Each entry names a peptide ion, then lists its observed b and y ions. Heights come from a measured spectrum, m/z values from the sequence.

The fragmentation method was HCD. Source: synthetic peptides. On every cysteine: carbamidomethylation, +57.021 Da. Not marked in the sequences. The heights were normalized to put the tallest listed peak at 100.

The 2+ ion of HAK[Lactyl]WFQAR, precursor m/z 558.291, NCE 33
175.119  25 = y1
209.103  66 = b2
246.156  4 = y2
371.687  2 = b5^2
374.215  7 = y3
409.219  14 = b3
521.283  18 = y4
595.299  5 = b4
707.362  50 = y5
742.367  4 = b5
870.426  3 = b6
907.478  93 = y6
941.463  2 = b7
978.516  100 = y7

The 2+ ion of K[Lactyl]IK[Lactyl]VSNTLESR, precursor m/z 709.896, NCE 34
175.119  6 = y1
262.151  12 = y2
314.207  18 = b2
391.194  4 = y3
504.278  4 = y4
514.324  29 = b3
553.296  2 = y9^2
605.325  4 = y5
613.392  3 = b4
719.368  9 = y6
806.400  64 = y7
905.469  59 = y8
915.515  1 = b7
1105.585  100 = y9
1218.669  14 = y10

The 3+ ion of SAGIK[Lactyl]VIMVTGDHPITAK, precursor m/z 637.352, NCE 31
147.113  100 = y1
216.098  61 = b3
218.150  27 = y2
265.153  19 = b5^2
319.198  19 = y3
333.700  16 = y6^2
371.229  53 = b7^2
470.248  28 = y9^2
519.783  12 = y10^2
529.334  94 = y5
565.318  7 = b11^2
585.303  34 = y11^2
641.845  22 = y12^2
666.393  6 = y6
691.379  26 = y13^2
741.451  1 = b7
781.420  11 = y7
791.437  16 = y14^2
796.429  2 = b15^2
838.442  24 = y8
847.979  2 = y15^2
876.490  5 = y16^2
912.008  3 = y17^2
939.489  55 = y9
1038.558  18 = y10
1072.607  2 = b10
1169.598  28 = y11
1282.682  12 = y12
1381.751  5 = y13

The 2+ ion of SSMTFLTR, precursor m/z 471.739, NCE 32
175.071  31 = b2
175.119  12 = y1
268.663  2 = y4^2
276.167  14 = y2
306.112  3 = b3
319.187  1 = y5^2
384.707  2 = y6^2
389.251  29 = y3
407.159  4 = b4
428.223  1 = y7^2
536.319  60 = y4
554.228  1 = b5
637.367  100 = y5
768.360  1 = b7
768.407  50 = y6
855.439  5 = y7

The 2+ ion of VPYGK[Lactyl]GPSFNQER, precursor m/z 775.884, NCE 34
175.119  20 = y1
197.128  20 = b2
304.162  4 = y2
360.192  5 = b3
386.205  1 = b7^2
417.213  7 = b4
432.220  5 = y3
439.212  2 = y7^2
467.723  2 = y8^2
546.263  8 = y4
567.781  2 = y9^2
596.291  2 = y10^2
617.329  5 = b5
674.351  2 = b6
677.823  4 = y11^2
693.331  7 = y5
726.349  36 = y12^2
780.363  4 = y6
877.416  44 = y7
934.438  100 = y8
1134.554  20 = y9
1191.575  72 = y10
1354.639  50 = y11
1451.691  7 = y12

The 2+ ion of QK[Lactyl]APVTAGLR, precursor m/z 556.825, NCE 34
175.119  31 = y1
329.182  16 = b2
345.224  4 = y3
357.219  19 = y7^2
392.737  3 = y8^2
400.219  8 = b3
416.262  5 = y4
517.309  31 = y5
616.378  10 = y6
713.430  100 = y7
784.468  69 = y8
984.584  6 = y9